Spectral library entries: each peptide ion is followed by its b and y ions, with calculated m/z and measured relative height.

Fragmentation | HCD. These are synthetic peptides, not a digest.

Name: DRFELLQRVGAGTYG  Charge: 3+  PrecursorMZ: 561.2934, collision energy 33
239.103;34% (y2)
272.135;2% (b2)
274.627;1% (b4(2+))
331.169;1% (b5(2+))
340.150;1% (y3)
387.711;1% (b6(2+))
419.204;1% (b3)
529.791;7% (b8(2+))
548.246;6% (b4)
579.325;2% (b9(2+))
607.836;5% (b10(2+))
643.354;11% (b11(2+))
661.330;9% (b5)
671.865;32% (b12(2+))
705.872;1% (y13(2+))
722.389;100% (b13(2+))
774.414;3% (b6)
780.400;1% (y8)
803.920;4% (b14(2+))
908.458;1% (y9)

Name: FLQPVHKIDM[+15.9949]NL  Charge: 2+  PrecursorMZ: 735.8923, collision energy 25
132.102;10% (y1)
261.160;24% (b2)
389.218;32% (b3)
541.787;15% (y9(2+))
605.816;19% (y10(2+))
670.345;18% (b11(2+))
886.445;15% (y7)
1082.566;100% (y9)

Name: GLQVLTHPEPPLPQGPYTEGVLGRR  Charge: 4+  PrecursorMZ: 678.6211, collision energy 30
130.085;5% (y3(3+))
171.113;22% (b2)
175.119;10% (y1)
299.171;23% (b3)
329.211;4% (y6(2+))
398.240;4% (b4)
477.256;34% (y13(3+))
536.793;4% (b10(2+))
574.315;8% (y10(2+))
579.653;51% (y16(3+))
585.319;6% (b11(2+))
602.825;25% (y11(2+))
655.018;4% (y18(3+))
666.855;10% (y12(2+))
700.704;12% (y19(3+))
715.381;100% (y13(2+))
734.387;12% (y20(3+))
771.923;7% (y14(2+))
772.082;17% (y21(3+))
805.104;50% (y22(3+))
820.449;23% (y15(2+))
847.791;23% (y23(3+))
868.976;37% (y16(2+))
933.497;14% (y17(2+))
975.526;10% (b9)
982.023;54% (y18(2+))
1050.553;5% (y19(2+))
1050.569;5% (y9)

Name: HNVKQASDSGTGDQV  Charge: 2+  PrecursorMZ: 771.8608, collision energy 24
246.145;20% (y2)
252.109;20% (b2)
351.178;10% (b3)
479.272;10% (b4)
519.241;9% (y5)
563.268;7% (b11(2+))
576.262;13% (y6)
591.779;5% (b12(2+))
607.331;6% (b5)
649.292;57% (b13(2+))
663.294;19% (y7)
678.368;16% (b6)
713.321;100% (b14(2+))
778.321;5% (y8)
865.353;7% (y9)
880.427;27% (b8)
936.391;8% (y10)
967.459;9% (b9)
1024.481;9% (b10)
1125.528;14% (b11)
1182.550;6% (b12)
1192.544;11% (y12)
1291.612;9% (y13)
1297.577;33% (b13)
1405.655;12% (y14)

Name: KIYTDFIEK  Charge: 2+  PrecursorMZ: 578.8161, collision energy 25
147.113;19% (y1)
242.186;25% (b2)
276.155;18% (y2)
384.700;1% (b6(2+))
389.239;5% (y3)
405.250;6% (b3)
441.242;1% (b7(2+))
458.227;1% (y7(2+))
505.763;1% (b8(2+))
506.297;1% (b4)
514.769;2% (y8(2+))
536.308;20% (y4)
621.324;12% (b5)
651.335;6% (y5)
752.383;17% (y6)
768.393;6% (b6)
881.477;9% (b7)
915.446;100% (y7)
1010.519;12% (b8)
1028.530;53% (y8)

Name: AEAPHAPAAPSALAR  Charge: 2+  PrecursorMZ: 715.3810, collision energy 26
175.119;6% (y1)
201.087;3% (b2)
272.124;4% (b3)
369.177;2% (b4)
506.236;16% (b5)
531.296;12% (y11(2+))
577.273;52% (b6)
579.823;55% (y12(2+))
614.362;7% (y6)
615.341;23% (y13(2+))
685.399;2% (y7)
745.363;3% (b8)
816.400;4% (b9)
853.489;100% (y9)
924.526;22% (y10)
1061.585;4% (y11)
1229.675;2% (y13)
1255.643;2% (b14)